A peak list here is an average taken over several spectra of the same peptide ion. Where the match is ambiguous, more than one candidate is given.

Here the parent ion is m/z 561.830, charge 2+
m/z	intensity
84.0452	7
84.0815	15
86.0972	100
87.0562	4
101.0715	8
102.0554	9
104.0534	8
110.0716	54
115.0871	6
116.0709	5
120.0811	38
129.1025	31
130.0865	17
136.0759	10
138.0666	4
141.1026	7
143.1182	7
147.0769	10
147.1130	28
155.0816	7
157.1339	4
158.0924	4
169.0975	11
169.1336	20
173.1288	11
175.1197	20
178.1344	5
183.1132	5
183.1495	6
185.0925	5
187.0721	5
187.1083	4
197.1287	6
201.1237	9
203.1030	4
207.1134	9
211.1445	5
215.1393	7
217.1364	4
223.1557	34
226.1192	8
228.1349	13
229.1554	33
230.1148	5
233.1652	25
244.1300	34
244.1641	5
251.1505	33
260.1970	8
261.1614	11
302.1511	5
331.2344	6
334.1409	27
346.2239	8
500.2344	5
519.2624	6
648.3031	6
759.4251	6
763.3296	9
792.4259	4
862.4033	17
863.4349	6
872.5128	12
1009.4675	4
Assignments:
- E-H2O immonium, 84.0452
- K-NH3 immonium, 84.0815
- L/I immonium, 86.0972
- E immonium, 102.0554
- H immonium, 110.0716
- y1-H2O, 129.1025
- y1-NH3, 130.0865
- y1, 147.1130
- a2, 223.1557
- b2, 251.1505
- y2, 260.1970
- y3, 331.2344
- b3-H2O, 346.2239
- y7, 759.4251
- b7, 792.4259
- y8, 872.5128
Putative IDs:
1) HLIGIEEALK, 0.99
Mods: none; Chemical formula: C51H87N13O15; Calculated mass: 1121.6445 Da; Share of listed intensity explained: 44%; Protein match: Acetate kinase (ackA, P0A6A3); Location: 127-136; Species: Escherichia coli; Residues the ladder does not order: H1-L2, G4-E7

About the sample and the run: The sample material stems from Escherichia coli. Precursor fragmentation: HCD.